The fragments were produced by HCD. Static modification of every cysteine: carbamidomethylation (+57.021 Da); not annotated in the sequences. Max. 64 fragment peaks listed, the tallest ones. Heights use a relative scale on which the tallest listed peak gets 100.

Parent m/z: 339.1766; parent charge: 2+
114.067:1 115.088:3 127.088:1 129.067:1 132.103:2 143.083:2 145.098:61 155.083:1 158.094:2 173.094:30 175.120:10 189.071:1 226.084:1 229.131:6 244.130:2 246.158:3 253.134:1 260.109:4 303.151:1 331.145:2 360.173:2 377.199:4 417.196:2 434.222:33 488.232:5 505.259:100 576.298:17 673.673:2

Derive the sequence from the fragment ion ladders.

The precursor's neutral mass is 676.339 Da, given m/z 339.1766 and charge 2+.

y ladder (C-terminus first), start = water + proton (19.018):
y1 175.120: +156.102 = R
y2 246.158: +71.038 = A
y3 377.199: +131.041 = M
y4 434.222: +57.023 = G
y5 505.259: +71.037 = A
y6 576.298: +71.039 = A
What remains between the final y ion and the whole peptide (MH+)? 101.05 = T

Reading the b ions from the N-terminus, with a proton (1.007) as the start:
b2 173.094: +172.087 = possibly A + T (order not shown)
b3 244.130: +71.036 = A

The peptide matched here is TAAGMAR; its mass is calculated as 676.333 Da.

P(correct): 0.99
Ion assignments:
115.088 internal-AA-CO
129.067 internal-AG
143.083 internal-AA
145.098 a2
155.083 b2-H2O
158.094 y1-NH3
173.094 b2
175.120 y1
189.071 internal-GM
229.131 y2-NH3
244.130 b3
246.158 y2
253.134 y5^2+
260.109 internal-AGM
331.145 internal-AAGM
360.173 y3-NH3
377.199 y3
417.196 y4-NH3
434.222 y4
488.232 y5-NH3
505.259 y5
576.298 y6